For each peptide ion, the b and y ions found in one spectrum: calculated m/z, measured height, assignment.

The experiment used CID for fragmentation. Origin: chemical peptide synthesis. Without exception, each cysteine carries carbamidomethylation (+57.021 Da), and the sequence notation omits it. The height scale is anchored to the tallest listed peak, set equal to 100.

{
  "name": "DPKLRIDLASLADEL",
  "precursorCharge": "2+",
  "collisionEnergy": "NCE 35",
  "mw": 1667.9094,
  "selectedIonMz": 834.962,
  "mzs": [647.325,704.893,723.451,728.922,769.415,777.448,951.562,1022.599,1222.715],
  "intensities": [11,5,3,3,7,100,1,2,1],
  "ion": ["y6","b13(2+)","b6","y13(2+)","b14(2+)","y14(2+)","b8","b9","b11"]
}

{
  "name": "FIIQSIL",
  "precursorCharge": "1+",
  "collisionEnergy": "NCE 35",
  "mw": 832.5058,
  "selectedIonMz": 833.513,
  "mzs": [261.160,374.244,460.277,502.302,573.361,589.334,702.419],
  "intensities": [2,4,4,7,6,16,100],
  "ion": ["b2","b3","y4","b4","y5","b5","b6"]
}

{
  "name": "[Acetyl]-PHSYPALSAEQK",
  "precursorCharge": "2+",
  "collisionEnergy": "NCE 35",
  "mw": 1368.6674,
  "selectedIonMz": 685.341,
  "mzs": [275.171,277.130,338.187,348.161,364.162,373.706,404.214,422.232,448.219,475.251,483.738,503.764,527.225,547.280,562.283,612.288,615.809,624.278,675.367,695.315,746.404,808.399,843.457,895.431,966.468,1006.520,1093.552,1095.510,1223.569,1230.611],
  "intensities": [4,14,2,1,17,2,3,4,2,10,4,2,33,4,13,9,5,9,9,4,6,10,100,4,2,22,28,13,7,6],
  "ion": ["y2","b2","y6(2+)","b6(2+)","b3","y7(2+)","y3","y8(2+)","b8(2+)","y4","b9(2+)","y9(2+)","b4","y10(2+)","y5","b11(2+)","y11(2+)","b5","y6","b6","y7","b7","y8","b8","b9","y9","y10","b10","b11","y11"]
}

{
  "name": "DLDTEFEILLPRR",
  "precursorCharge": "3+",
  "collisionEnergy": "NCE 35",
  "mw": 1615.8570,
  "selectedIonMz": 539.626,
  "mzs": [229.118,271.182,344.145,445.193,448.787,522.322,586.843,637.367,694.880],
  "intensities": [7,2,2,1,2,9,6,18,100],
  "ion": ["b2","y4(2+)","b3","b4","y7(2+)","y8(2+)","y9(2+)","y10(2+)","y11(2+)"]
}

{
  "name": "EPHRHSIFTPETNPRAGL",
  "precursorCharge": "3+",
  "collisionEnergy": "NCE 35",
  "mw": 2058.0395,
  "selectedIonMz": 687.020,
  "mzs": [227.103,329.164,364.162,364.706,372.680,416.262,429.227,477.754,502.757,513.314,520.263,528.278,553.281,601.812,627.357,657.322,658.354,666.328,716.852,728.405,770.399,773.873,822.400,848.450,857.448,916.979,935.969,954.500,964.480,1004.506,1055.548,1105.554,1202.616,1315.700],
  "intensities": [2,1,15,2,2,2,5,57,9,20,2,21,14,5,7,23,9,16,4,21,3,5,12,4,11,6,1,100,1,3,21,4,16,1],
  "ion": ["b2","b5(2+)","b3","y7(2+)","b6(2+)","y4","y8(2+)","y9(2+)","b8(2+)","y5","b4","y10(2+)","b9(2+)","y11(2+)","y6","b5","y12(2+)","b11(2+)","b12(2+)","y7","y14(2+)","b13(2+)","b14(2+)","y15(2+)","y8","y16(2+)","b16(2+)","y9","b17(2+)","b8","y10","b9","y11","y12"]
}

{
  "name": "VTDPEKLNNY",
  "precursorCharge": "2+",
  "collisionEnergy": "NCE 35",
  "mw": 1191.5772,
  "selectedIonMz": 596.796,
  "mzs": [182.081,201.123,296.124,316.150,410.167,413.203,439.224,449.237,496.738,506.259,523.251,542.246,547.262,651.346,670.341,780.389,783.425,877.441,897.468,992.468,1011.511,1093.516],
  "intensities": [6,16,17,26,9,1,24,2,46,34,6,11,10,4,8,3,18,100,34,72,14,4],
  "ion": ["y1","b2","y2","b3","y3","b4","y7(2+)","b8(2+)","y8(2+)","b9(2+)","y4","b5","y9(2+)","y5","b6","y6","b7","y7","b8","y8","b9","y9"]
}

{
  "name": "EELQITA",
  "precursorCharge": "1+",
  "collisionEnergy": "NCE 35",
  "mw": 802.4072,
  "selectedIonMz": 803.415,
  "mzs": [259.092,372.177,432.245,500.235,545.329,613.319,714.367],
  "intensities": [2,6,4,16,5,100,49],
  "ion": ["b2","b3","y4","b4","y5","b5","b6"]
}

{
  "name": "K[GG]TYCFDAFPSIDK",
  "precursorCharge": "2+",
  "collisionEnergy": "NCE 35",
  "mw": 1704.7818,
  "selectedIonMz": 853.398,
  "mzs": [262.140,344.193,375.224,462.256,507.256,559.309,622.774,667.287,706.377,777.414,780.345,814.355,892.441,929.382,1000.419,1039.510,1147.488,1199.540,1244.541,1331.573,1362.604,1444.657,1463.651,1559.683],
  "intensities": [5,10,4,6,12,100,1,7,27,25,1,12,18,17,17,20,68,25,3,2,40,9,5,5],
  "ion": ["y2","b2","y3","y4","b3","y5","b9(2+)","b4","y6","y7","b12(2+)","b5","y8","b6","b7","y9","b8","y10","b9","b10","y11","b11","y12","b12"]
}

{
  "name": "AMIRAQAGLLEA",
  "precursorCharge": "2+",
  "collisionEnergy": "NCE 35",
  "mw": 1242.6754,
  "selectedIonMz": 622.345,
  "mzs": [219.098,316.169,332.182,445.266,456.758,464.764,472.270,502.287,513.300,521.306,543.307,573.324,577.821,586.826,671.366,701.383,742.403,772.420,799.424,912.508,928.521,1025.592,1041.605],
  "intensities": [4,1,8,1,7,4,7,5,23,12,3,8,100,4,11,2,13,6,4,29,2,30,4],
  "ion": ["y2","b3","y3","y4","b9(2+)","y9(2+)","b4","y5","b10(2+)","y10(2+)","b5","y6","b11(2+)","y11(2+)","b6","y7","b7","y8","b8","b9","y9","b10","y10"]
}

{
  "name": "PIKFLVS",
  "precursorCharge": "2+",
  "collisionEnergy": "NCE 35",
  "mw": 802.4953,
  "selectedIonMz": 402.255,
  "mzs": [205.118,211.144,339.239,349.734,465.271,486.307,593.366,599.392,698.460,706.450],
  "intensities": [7,9,3,100,1,3,33,9,19,7],
  "ion": ["y2","b2","b3","b6(2+)","y4","b4","y5","b5","b6","y6"]
}

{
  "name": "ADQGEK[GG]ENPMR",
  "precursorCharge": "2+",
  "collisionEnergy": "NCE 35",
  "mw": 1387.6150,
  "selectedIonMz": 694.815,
  "mzs": [306.159,315.130,372.151,403.212,444.721,501.194,509.243,517.255,537.753,542.239,601.783,646.298,659.296,743.332,872.374,888.436,986.417,1017.478,1074.500,1083.470,1202.558,1214.511],
  "intensities": [5,4,4,100,6,8,2,63,7,1,57,52,14,19,31,40,48,10,44,4,3,16],
  "ion": ["y2","b3","b4","y3","y6(2+)","b5","y7(2+)","y4","y8(2+)","b9(2+)","y9(2+)","y5","y10(2+)","b6","b7","y6","b8","y7","y8","b9","y9","b10"]
}

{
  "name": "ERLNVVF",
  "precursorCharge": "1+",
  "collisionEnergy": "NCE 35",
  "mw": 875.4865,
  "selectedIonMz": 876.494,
  "mzs": [286.151,364.223,399.235,478.266,513.278,591.350,612.346,711.415,747.451],
  "intensities": [3,4,4,6,10,3,26,88,100],
  "ion": ["b2","y3","b3","y4","b4","y5","b5","b6","y6"]
}

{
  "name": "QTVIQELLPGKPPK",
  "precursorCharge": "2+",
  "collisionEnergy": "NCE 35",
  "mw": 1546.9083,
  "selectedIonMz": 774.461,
  "mzs": [244.166,329.182,341.218,425.281,442.266,469.313,489.803,526.335,553.832,570.325,604.356,610.374,623.388,659.908,699.367,701.409,710.432,736.472,812.451,849.556,925.535,978.598,1022.588,1106.657,1207.704,1219.741,1318.809],
  "intensities": [4,4,45,6,6,2,2,4,4,4,2,6,100,9,9,6,19,25,11,13,23,19,2,15,8,11,6],
  "ion": ["y2","b3","y3","y8(2+)","b4","y4","y9(2+)","y5","y10(2+)","b5","b11(2+)","y11(2+)","y6","y12(2+)","b6","b13(2+)","y13(2+)","y7","b7","y8","b8","y9","b9","y10","b11","y11","y12"]
}